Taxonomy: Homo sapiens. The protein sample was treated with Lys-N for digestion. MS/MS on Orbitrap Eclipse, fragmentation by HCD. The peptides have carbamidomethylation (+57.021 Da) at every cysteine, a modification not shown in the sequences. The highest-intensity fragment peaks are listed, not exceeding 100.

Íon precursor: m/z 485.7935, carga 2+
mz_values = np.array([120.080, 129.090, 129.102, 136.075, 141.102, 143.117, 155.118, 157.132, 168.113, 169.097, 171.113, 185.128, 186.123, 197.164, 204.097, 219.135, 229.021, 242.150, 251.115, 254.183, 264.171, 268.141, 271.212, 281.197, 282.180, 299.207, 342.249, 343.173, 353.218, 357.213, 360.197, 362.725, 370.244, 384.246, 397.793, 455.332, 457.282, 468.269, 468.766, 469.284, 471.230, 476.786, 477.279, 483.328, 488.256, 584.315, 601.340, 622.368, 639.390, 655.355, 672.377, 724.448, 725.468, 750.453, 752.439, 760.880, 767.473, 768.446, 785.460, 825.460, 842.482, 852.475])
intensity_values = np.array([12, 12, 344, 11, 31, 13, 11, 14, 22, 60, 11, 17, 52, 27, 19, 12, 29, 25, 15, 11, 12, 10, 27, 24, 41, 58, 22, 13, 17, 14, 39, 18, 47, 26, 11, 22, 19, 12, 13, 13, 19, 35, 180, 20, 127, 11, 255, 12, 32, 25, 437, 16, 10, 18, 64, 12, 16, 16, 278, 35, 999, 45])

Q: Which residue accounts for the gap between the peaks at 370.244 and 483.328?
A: Between the peaks lies a gap of 113.084, matching leucine or isoleucine (L/I), for which the residue mass is 113.084.

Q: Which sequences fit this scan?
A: KGLALQRQG
How sure: 0.99

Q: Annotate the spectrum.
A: 143.117 internal GL-CO | 157.132 internal LA-CO | 168.113 b2-H2O | 169.097 b2-NH3 | 171.113 internal GL | 185.128 internal LA | 186.123 b2 | 204.097 y2 | 242.150 internal LQ | 271.212 a3 | 281.197 b3-H2O | 282.180 b3-NH3 | 299.207 b3 | 342.249 a4 | 343.173 y3-NH3 | 353.218 b4-NH3 | 360.197 y3 | 370.244 b4 | 384.246 b7(2+) | 455.332 a5 | 469.284 internal ALQR | 471.230 y4-NH3 | 476.786 precursor-H2O(2+) | 477.279 precursor-NH3(2+) | 483.328 b5 | 488.256 y4 | 584.315 y5-NH3 | 601.340 y5 | 655.355 y6-NH3 | 672.377 y6 | 750.453 b7-NH3 | 785.460 y7 | 825.460 y8-NH3 | 842.482 y8

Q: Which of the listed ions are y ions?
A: y2, y3, y4, y5, y6, y7 and y8.

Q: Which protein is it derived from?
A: Spectrin alpha chain, non-erythrocytic 1 (SPTAN1, Q13813), residues 241 to 249.

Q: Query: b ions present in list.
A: b2, b3, b4, b5 and b7.